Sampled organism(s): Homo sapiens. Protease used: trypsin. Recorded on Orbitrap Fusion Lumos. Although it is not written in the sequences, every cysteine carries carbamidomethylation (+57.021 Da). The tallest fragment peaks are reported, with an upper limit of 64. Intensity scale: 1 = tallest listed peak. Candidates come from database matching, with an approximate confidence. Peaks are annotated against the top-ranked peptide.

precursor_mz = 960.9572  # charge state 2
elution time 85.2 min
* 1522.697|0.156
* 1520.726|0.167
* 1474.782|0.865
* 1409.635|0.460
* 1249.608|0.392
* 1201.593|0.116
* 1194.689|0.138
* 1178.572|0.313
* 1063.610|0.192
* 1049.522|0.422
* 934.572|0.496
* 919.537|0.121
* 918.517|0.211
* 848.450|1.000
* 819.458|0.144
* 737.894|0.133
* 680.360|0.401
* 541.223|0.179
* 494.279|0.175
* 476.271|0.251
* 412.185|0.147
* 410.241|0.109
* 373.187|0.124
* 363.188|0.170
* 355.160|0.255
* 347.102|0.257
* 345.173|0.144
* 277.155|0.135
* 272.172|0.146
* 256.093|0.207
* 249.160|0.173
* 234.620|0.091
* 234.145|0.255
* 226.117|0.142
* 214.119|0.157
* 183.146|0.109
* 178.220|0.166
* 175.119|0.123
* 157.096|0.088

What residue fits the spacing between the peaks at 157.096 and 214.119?
The two peaks differ by 57.023; this matches glycine (G), residue mass 57.021.

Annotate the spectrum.
y2+: 234.145
y3+: 363.188
y4+: 476.271
y6+: 680.360
y8+: 848.450
y10+: 1049.522
y11+: 1178.572
y12+: 1249.608
y13+: 1409.635
b2+: 157.096
b3+: 214.119
y3-H2O+: 345.173
b7-H2O+: 494.279
int. PAG: 226.117
int. PAGF: 373.187

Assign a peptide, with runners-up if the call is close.
GVGAGGLCAESNPAGFLESK (high, 99%)

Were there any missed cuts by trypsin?
It has none.